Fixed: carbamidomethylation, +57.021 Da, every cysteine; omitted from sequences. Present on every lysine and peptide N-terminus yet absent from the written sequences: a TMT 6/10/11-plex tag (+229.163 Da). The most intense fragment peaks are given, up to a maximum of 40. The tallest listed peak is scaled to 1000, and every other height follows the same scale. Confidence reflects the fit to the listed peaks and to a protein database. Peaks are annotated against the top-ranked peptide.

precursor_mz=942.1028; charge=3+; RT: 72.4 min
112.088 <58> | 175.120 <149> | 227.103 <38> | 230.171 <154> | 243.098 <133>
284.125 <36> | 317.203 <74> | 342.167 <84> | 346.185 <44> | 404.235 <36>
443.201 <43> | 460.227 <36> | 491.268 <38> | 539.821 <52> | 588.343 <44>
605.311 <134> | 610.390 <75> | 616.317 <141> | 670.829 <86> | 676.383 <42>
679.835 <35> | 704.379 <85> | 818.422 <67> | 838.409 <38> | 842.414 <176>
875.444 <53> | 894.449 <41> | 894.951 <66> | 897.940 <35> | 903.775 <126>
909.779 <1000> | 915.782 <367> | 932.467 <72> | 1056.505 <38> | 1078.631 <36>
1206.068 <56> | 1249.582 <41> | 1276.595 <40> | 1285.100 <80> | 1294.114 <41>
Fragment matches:
| m/z | ion |
|---|---|
| 175.120 | y(1) +R |
| 346.185 | y(3) +GN |
| 460.227 | y(4) +N |
| 616.317 | y(6) +GV |
| 842.414 | y(8) +PE |
| 317.203 | b(1) +S |
| 404.235 | b(2) +S |
| 491.268 | b(3) +S |
| 605.311 | b(4) +N |
| 704.379 | b(5) +V |
| 818.422 | b(6) +N |
| 875.444 | b(7) +G |
| 932.467 | b(8) +G |
| 443.201 | y(4)-NH3 |
| 670.829 | y(12)-H3PO4 2+ |
| 897.940 | y(16)-H3PO4 2+ |
| 676.383 | a(5) |
| 284.125 | int. GPE |
| 112.088 | imm(R-NH3) |
| 230.171 | whole tag |
Proposed sequence: SSSNVNGGPELDRCLS[+79.9663]PEGVNGNR, secure
Mass error: +2.0 ppm | Bonds covered: 13 of 23 | Species: Mus musculus

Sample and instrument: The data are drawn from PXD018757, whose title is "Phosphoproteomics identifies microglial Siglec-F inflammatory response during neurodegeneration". Taxonomy: Mus musculus. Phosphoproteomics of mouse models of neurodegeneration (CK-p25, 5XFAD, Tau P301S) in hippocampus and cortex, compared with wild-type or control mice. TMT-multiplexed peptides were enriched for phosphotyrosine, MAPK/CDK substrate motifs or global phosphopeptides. Protein cleavage by trypsin. Fragmentation type: HCD.